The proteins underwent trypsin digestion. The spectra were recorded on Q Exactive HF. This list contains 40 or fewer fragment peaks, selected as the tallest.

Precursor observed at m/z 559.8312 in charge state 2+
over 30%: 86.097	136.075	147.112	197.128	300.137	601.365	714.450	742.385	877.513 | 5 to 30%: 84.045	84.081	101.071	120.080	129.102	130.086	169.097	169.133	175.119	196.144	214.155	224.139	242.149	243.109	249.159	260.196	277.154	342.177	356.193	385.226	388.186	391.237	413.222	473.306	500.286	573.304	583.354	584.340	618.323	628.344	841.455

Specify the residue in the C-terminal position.
Lysine, i.e. K.

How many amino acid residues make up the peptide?
9 amino acid residues.

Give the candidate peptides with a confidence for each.
QLYLQNVLK, probability 0.99

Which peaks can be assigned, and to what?
* 147.112 = y1+ +K
* 260.196 = y2+ +L
* 473.306 = y4+ +NV
* 601.365 = y5+ +Q
* 714.450 = y6+ +L
* 877.513 = y7+ +Y
* 242.149 = b2+ +QL
* 129.102 = y1-H2O+
* 130.086 = y1-NH3+
* 584.340 = y5-NH3+
* 224.139 = b2-H2O+
* 388.186 = b3-NH3+
* 500.286 = b4-H2O+
* 628.344 = b5-H2O+
* 742.385 = b6-H2O+
* 841.455 = b7-H2O+
* 101.071 = a1+
* 214.155 = a2+
* 243.109 = QN internal
* 249.159 = LY-CO internal
* 277.154 = LY internal
* 342.177 = QNV internal
* 356.193 = LQN internal
* 84.045 = imm. Q-NH3
* 84.081 = imm. K-NH3
* 86.097 = imm. L/I
* 136.075 = imm. Y

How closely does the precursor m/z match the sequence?
Referenced to the computed m/z of 559.8320, the error is -1.5 ppm.

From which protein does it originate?
Actin-related protein 2 (A0A3Q0KJR3), residues 344 to 352; number of other genes with the same peptide: 1.

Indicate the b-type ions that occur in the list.
b2.